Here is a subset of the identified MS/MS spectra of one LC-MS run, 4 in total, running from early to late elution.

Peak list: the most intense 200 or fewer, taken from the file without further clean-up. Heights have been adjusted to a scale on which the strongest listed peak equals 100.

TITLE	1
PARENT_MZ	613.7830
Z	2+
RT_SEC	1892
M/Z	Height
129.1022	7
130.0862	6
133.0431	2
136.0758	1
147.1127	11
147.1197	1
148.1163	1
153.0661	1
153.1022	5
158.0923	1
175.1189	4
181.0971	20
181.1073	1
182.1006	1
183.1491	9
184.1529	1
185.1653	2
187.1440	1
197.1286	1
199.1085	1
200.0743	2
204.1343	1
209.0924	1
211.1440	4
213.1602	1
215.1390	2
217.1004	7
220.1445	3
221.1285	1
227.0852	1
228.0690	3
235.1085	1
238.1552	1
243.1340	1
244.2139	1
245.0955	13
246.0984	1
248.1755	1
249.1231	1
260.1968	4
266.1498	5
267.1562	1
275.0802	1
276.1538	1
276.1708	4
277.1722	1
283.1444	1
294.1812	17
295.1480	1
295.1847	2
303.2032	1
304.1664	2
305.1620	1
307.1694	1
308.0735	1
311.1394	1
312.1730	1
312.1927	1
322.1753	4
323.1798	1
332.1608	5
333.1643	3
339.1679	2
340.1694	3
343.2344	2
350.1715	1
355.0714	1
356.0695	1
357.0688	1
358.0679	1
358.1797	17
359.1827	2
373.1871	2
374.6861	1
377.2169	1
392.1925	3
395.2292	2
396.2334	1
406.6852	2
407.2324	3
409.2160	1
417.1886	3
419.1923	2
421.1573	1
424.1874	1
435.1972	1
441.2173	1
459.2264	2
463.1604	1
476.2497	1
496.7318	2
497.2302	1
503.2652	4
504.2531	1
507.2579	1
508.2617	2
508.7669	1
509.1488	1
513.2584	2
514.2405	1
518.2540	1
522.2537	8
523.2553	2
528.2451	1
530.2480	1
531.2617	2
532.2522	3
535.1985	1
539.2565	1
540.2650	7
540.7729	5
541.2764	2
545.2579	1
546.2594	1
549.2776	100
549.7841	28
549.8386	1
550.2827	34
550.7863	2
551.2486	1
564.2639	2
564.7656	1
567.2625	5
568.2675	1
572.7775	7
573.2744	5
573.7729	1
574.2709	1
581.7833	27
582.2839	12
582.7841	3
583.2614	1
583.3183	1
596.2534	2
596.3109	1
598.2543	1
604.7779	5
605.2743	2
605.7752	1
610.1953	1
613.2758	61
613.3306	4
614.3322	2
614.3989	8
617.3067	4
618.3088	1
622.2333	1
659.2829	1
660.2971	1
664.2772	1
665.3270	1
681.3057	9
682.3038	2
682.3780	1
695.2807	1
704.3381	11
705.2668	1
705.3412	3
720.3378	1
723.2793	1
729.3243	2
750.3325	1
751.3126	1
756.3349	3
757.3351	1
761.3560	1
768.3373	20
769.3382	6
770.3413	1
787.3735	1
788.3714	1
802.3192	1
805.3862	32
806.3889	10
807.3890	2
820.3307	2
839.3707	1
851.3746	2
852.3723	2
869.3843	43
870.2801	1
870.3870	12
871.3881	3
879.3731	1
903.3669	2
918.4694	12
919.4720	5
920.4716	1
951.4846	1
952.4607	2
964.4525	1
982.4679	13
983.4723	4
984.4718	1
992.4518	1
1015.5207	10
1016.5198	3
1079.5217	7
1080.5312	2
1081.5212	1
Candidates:
- M[Oxidation]PITSNC[Carbamidomethyl]M[Oxidation]IK (99%)
Mods: oxidation on M1, carbamidomethylation on C7 and oxidation on M8
Fragment assignments: 869.3843: y7; 805.3862: y7-CH4SO; 581.7833: precursor-CH4SO(2+); 181.0971: b2-CH4SO; 768.3373: y6; 294.1812: b3-CH4SO; 358.1797: b3; 245.0955: b2; 982.4679: y8; 870.3870: y7+i; 918.4694: y8-CH4SO; 582.2839: precursor-CH4SO(2+)+i; 704.3381: y6-CH4SO; 147.1127: y1; 806.3889: y7-CH4SO+i; 1015.5207: y9-CH4SO; 681.3057: y5; 540.2650: y9(2+); 217.1004: a2; 129.1022: y1-H2O; 1079.5217: y9; 769.3382: y6+i; 130.0862: y1-NH3; 604.7779: precursor-H2O(2+); 567.2625: y4; 919.4720: y8-CH4SO+i; 983.4723: y8+i; 617.3067: y5-CH4SO; 503.2652: y4-CH4SO; 260.1968: y2; 705.3412: y6-CH4SO+i; 407.2324: y3; 756.3349: b7-CH4SO; 871.3881: y7+2i; 1016.5198: y9-CH4SO+i; 340.1694: b3-H2O; 582.7841: precursor-CH4SO(2+)+2i; 1080.5312: y9+i; 605.2743: precursor-H2O(2+)+i; 851.3746: y7-H2O; 295.1847: b3-CH4SO+i; 903.3669: b8-CH4SO; 395.2292: b4-CH4SO; 359.1827: b3+i; 820.3307: b7; 531.2617: y9-H2O(2+); 682.3038: y5+i; 508.2617: y9-CH4SO(2+); 807.3890: y7-CH4SO+2i; 343.2344: y3-CH4SO; 133.0431: C(cam) immonium; 459.2264: b4; 852.3723: y7-H2O+i; 751.3126: y6-NH3; 770.3413: y6+2i; 441.2173: b4-H2O; 568.2675: y4+i; 509.1488: SNC[Carbamidomethyl]M[Oxidation] internal; 312.1927: PIT internal; 660.2971: b6; 182.1006: b2-CH4SO+i; 664.2772: y5-NH3; 984.4718: y8+2i; 508.7669: y9-CH4SO(2+)+i; 802.3192: b7-H2O; 618.3088: y5-CH4SO+i; 246.0984: b2+i; 227.0852: b2-H2O; 463.1604: TSNC[Carbamidomethyl] internal; 757.3351: b7-CH4SO+i; 528.2451: b5-H2O; 421.1573: C[Carbamidomethyl]M[Oxidation]I internal; 605.7752: precursor-H2O(2+)+2i; 435.1972: y7(2+); 750.3325: y6-H2O; 535.1985: NC[Carbamidomethyl]M[Oxidation]I internal; 396.2334: b4-CH4SO+i; 964.4525: y8-H2O; 920.4716: y8-CH4SO+2i; 148.1163: y1+i

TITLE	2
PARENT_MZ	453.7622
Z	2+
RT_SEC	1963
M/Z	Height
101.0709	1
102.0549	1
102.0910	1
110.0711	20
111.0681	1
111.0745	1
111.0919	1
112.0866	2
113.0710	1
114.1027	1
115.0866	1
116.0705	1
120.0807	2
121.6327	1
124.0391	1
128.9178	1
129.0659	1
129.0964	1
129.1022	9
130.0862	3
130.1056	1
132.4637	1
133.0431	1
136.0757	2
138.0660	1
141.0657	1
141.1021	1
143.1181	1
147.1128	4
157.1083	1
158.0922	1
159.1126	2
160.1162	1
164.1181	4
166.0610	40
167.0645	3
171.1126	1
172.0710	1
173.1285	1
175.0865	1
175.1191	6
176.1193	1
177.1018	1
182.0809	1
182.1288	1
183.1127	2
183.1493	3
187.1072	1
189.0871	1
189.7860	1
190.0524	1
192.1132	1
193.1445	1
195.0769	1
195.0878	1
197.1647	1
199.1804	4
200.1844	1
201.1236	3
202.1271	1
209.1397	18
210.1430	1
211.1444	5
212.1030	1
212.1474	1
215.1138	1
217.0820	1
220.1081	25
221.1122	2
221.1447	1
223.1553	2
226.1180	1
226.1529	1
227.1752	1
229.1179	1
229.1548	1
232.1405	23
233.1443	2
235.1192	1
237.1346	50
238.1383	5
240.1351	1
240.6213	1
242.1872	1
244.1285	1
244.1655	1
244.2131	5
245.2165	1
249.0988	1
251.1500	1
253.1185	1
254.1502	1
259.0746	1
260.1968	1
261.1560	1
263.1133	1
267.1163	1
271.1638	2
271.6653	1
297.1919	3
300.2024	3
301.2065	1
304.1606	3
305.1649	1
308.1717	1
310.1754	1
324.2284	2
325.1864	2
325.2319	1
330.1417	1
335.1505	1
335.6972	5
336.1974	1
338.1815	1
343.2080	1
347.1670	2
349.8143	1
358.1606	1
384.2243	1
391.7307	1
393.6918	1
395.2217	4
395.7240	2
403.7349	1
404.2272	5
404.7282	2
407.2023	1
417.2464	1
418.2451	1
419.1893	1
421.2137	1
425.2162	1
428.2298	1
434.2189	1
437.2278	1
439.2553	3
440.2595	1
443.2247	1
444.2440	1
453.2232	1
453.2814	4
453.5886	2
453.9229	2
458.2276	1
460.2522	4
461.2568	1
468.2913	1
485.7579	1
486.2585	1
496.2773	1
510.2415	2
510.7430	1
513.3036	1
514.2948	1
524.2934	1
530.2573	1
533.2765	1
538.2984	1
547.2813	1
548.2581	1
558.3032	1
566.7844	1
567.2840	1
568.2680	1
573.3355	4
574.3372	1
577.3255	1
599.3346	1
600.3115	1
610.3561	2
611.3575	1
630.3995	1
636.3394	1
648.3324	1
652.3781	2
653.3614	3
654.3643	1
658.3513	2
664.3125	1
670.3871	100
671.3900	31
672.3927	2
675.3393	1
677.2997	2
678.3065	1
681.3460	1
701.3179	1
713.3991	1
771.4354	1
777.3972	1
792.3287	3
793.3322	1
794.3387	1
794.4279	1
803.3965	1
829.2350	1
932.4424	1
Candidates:
- VHPLLDGR (99%)
Mods: none
Fragment assignments: 670.3871: y6; 237.1346: b2; 671.3900: y6+i; 232.1405: y2; 110.0711: H immonium; 209.1397: a2; 175.1191: y1; 335.6972: y6(2+); 238.1383: b2+i; 404.2272: y7(2+); 211.1444: PL internal; 199.1804: LL-CO internal; 573.3355: y5; 395.2217: y7-H2O(2+); 460.2522: y4; 183.1493: PL-CO internal; 439.2553: PLLD internal; 201.1236: LD-CO internal; 653.3614: y6-NH3; 672.3927: y6+2i; 395.7240: y7-H2O(2+)+i; 404.7282: y7(2+)+i; 233.1443: y2+i; 347.1670: y3; 652.3781: y6-H2O; 112.0866: R-NH3 immonium; 324.2284: PLL internal; 158.0922: y1-NH3; 574.3372: y5+i; 210.1430: a2+i; 654.3643: y6-NH3+i; 215.1138: y2-NH3; 229.1179: LD internal; 330.1417: y3-NH3; 443.2247: y4-NH3; 235.1192: HP internal; 227.1752: LL internal; 336.1974: y6(2+)+i; 157.1083: y1-H2O; 111.0745: H immonium+i; 212.1474: PL internal+i; 440.2595: PLLD internal+i; 461.2568: y4+i; 202.1271: LD-CO internal+i; 496.2773: PLLDG internal; 200.1844: LL-CO internal+i; 325.2319: PLL internal+i

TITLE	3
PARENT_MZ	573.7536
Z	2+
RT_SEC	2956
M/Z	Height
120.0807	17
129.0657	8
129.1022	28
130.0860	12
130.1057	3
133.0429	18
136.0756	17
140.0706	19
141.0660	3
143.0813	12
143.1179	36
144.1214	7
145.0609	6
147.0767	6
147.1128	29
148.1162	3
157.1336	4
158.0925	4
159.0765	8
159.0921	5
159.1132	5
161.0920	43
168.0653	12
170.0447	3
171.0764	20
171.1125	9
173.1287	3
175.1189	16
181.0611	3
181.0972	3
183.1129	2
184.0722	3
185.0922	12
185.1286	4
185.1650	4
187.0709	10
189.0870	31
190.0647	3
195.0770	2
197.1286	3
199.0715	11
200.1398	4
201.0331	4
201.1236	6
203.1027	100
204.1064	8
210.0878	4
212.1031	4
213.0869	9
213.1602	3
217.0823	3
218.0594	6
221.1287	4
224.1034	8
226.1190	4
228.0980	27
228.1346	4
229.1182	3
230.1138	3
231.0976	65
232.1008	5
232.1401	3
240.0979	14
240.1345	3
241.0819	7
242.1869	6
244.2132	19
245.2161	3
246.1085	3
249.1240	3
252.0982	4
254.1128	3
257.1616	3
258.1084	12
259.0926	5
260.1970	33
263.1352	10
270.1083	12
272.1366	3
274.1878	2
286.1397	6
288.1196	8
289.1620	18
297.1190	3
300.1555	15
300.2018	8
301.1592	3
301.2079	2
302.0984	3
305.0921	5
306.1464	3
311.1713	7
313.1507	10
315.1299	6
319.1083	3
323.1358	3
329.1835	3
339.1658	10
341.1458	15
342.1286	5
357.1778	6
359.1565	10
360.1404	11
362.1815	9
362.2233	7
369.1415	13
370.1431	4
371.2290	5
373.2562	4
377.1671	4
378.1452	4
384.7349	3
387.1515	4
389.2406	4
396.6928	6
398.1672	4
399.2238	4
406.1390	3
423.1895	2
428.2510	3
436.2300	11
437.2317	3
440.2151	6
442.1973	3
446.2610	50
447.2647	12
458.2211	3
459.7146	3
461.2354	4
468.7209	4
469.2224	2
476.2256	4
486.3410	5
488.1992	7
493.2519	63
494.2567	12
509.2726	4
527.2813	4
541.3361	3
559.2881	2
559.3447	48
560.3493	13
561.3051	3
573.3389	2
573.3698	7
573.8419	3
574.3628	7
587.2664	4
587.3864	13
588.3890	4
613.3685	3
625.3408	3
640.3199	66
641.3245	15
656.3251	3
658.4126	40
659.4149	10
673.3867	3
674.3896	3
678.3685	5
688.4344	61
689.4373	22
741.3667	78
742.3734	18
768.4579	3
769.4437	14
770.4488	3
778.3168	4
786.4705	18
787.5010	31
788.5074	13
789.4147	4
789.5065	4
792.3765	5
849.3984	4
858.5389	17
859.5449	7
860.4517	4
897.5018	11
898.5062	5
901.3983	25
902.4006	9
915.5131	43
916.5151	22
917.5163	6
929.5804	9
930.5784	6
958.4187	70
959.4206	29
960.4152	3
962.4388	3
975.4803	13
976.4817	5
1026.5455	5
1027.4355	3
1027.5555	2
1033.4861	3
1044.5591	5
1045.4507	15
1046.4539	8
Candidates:
- TSGC[Carbamidomethyl]TFGFGGR (99%)
Mods: carbamidomethylation on C4
Fragment assignments: 741.3667: y7; 958.4187: y9; 640.3199: y6; 493.2519: y5; 161.0920: a2; 189.0870: b2; 959.4206: y9+i; 228.0980: b3-H2O; 901.3983: y8; 171.0764: b2-H2O; 742.3734: y7+i; 133.0429: C(cam) immonium; 289.1620: y3; 120.0807: F immonium; 175.1189: y1; 641.3245: y6+i; 1045.4507: y10; 494.2567: y5+i; 436.2300: y4; 362.1815: y7-H2O(2+); 902.4006: y8+i; 1046.4539: y10+i; 305.0921: SGC[Carbamidomethyl] internal; 378.1452: a4; 476.2256: y5-NH3; 158.0925: y1-NH3; 232.1401: y2; 272.1366: y3-NH3; 406.1390: b4; 1027.4355: y10-H2O; 246.1085: b3; 437.2317: y4+i; 319.1083: GC[Carbamidomethyl]T internal; 442.1973: y8-H2O(2+); 306.1464: TFG internal
Probably mixed in: TEEQVIGELK, charge 2, m/z 573.31; its peaks: 147.1128: y1; 231.0976: b2; 260.1970: y2; 360.1404: b3; 389.2406: y3; 446.2610: y4; 488.1992: b4; 559.3447: y5; 587.2664: b5; 658.4126: y6; 786.4705: y7; 915.5131: y8; 1044.5591: y9

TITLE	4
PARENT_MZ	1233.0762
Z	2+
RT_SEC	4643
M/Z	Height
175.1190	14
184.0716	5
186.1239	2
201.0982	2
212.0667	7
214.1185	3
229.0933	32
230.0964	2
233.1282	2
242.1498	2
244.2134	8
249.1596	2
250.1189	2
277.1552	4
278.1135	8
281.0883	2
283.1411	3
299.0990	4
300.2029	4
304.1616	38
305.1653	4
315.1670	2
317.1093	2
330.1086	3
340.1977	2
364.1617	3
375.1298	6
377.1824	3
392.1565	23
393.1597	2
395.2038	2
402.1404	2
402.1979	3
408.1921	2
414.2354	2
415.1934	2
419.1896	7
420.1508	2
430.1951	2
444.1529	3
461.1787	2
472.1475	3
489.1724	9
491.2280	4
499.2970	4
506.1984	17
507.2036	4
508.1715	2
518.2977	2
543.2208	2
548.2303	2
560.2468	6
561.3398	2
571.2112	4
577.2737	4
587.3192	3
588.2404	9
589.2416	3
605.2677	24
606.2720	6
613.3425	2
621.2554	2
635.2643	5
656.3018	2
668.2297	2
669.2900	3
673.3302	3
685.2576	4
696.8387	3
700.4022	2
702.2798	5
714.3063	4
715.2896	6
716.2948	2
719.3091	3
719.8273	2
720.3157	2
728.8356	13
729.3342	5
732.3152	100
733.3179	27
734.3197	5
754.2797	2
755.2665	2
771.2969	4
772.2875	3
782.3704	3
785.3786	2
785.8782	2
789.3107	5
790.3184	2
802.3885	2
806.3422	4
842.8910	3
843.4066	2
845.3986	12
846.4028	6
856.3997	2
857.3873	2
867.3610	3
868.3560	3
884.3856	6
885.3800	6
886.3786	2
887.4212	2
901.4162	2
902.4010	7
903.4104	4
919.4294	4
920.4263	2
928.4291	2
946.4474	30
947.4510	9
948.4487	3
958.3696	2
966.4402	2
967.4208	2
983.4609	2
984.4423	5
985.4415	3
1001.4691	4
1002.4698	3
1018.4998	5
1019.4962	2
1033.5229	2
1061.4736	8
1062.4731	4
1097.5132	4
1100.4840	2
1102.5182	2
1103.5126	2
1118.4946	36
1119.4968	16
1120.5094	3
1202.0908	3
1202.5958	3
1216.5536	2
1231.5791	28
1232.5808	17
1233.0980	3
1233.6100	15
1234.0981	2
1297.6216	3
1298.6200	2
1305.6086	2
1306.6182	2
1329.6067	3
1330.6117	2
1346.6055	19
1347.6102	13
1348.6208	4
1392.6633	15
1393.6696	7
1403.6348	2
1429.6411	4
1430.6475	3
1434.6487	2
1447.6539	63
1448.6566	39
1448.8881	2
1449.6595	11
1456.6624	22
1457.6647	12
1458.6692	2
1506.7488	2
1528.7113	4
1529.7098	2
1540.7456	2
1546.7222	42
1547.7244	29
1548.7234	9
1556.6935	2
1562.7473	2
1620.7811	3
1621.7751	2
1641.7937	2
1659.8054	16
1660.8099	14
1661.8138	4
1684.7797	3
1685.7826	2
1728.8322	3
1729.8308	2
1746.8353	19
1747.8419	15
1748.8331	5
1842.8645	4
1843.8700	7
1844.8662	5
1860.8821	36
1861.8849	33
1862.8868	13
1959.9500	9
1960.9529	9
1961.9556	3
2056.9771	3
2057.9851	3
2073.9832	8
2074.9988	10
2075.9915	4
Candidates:
- NNYNVNSLVTDLGDTLPSEDER (99%)
Mods: none
Fragment assignments: 732.3152: y6; 1447.6539: y13; 1546.7222: y14; 1448.6566: y13+i; 304.1616: y2; 1118.4946: y10; 1860.8821: y17; 1861.8849: y17+i; 229.0933: b2; 946.4474: y8; 1547.7244: y14+i; 733.3179: y6+i; 605.2677: b5; 392.1565: b3; 1346.6055: y12; 1746.8353: y16; 506.1984: b4; 1119.4968: y10+i; 1659.8054: y15; 1747.8419: y16+i; 1660.8099: y15+i; 175.1190: y1; 1347.6102: y12+i; 1862.8868: y17+2i; 845.3986: y7; 1449.6595: y13+2i; 2074.9988: y19+i; 588.2404: b5-NH3; 947.4510: y8+i; 1959.9500: y18; 489.1724: b4-NH3; 1548.7234: y14+2i; 1960.9529: y18+i; 2073.9832: y19; 278.1135: NY internal; 1061.4736: y9; 1843.8700: y17-NH3; 902.4010: b8-NH3; 419.1896: y3; 212.0667: b2-NH3; 375.1298: b3-NH3; 606.2720: b5+i; 846.4028: y7+i; 715.2896: y6-NH3; 635.2643: y5; 1748.8331: y16+2i; 1844.8662: y17-NH3+i; 734.3197: y6+2i; 789.3107: b7-NH3; 702.2798: b6-NH3; 1018.4998: b9; 507.2036: b4+i; 806.3422: b7; 919.4294: b8; 1429.6411: y13-H2O; 1062.4731: y9+i; 1001.4691: b9-NH3; 2075.9915: y19+2i; 491.2280: NYNV internal; 1842.8645: y17-H2O; 305.1653: y2+i; 903.4104: b8-NH3+i; 1528.7113: y14-H2O; 714.3063: y6-H2O; 577.2737: a5; 1348.6208: y12+2i; 1661.8138: y15+2i; 1961.9556: y18+2i; 1430.6475: y13-H2O+i; 719.3091: b6; 1002.4698: b9-NH3+i; 377.1824: YNV internal; 214.1185: NV internal; 589.2416: b5-NH3+i; 1120.5094: y10+2i; 2056.9771: y19-NH3; 364.1617: a3; 2057.9851: y19-NH3+i; 1728.8322: y16-H2O; 948.4487: y8+2i; 548.2303: y4; 415.1934: NVNS internal; 393.1597: b3+i; 901.4162: b8-H2O; 315.1670: NSL internal; 790.3184: b7-NH3+i; 250.1189: NY-CO internal; 1100.4840: y10-H2O; 920.4263: b8+i; 716.2948: y6-NH3+i; 201.0982: a2; 1019.4962: b9+i; 414.2354: VNSL internal; 186.1239: NV-CO internal; 1103.5126: b10-NH3+i; 928.4291: y8-H2O; 720.3157: b6+i; 1102.5182: b10-NH3; 1529.7098: y14-H2O+i; 230.0964: b2+i; 1216.5536: b11-H2O; 1729.8308: y16-H2O+i; 1641.7937: y15-H2O

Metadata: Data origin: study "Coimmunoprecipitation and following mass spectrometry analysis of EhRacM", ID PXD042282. This sample is of Entamoeba histolytica HM-1:IMSS origin. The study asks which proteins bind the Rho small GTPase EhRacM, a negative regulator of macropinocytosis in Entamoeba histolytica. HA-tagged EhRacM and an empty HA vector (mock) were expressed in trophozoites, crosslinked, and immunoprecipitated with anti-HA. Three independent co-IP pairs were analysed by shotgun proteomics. Conditions of this sample: strain: HM-1:IMSS; material: trophozoites; genotype: empty vector (pEhEx-HA mock); treatment: DSP crosslinking; medium: BIS medium; extract: anti-HA co-immunoprecipitation eluate. Proteolytic enzyme: trypsin. Source instrument: Orbitrap Fusion Lumos.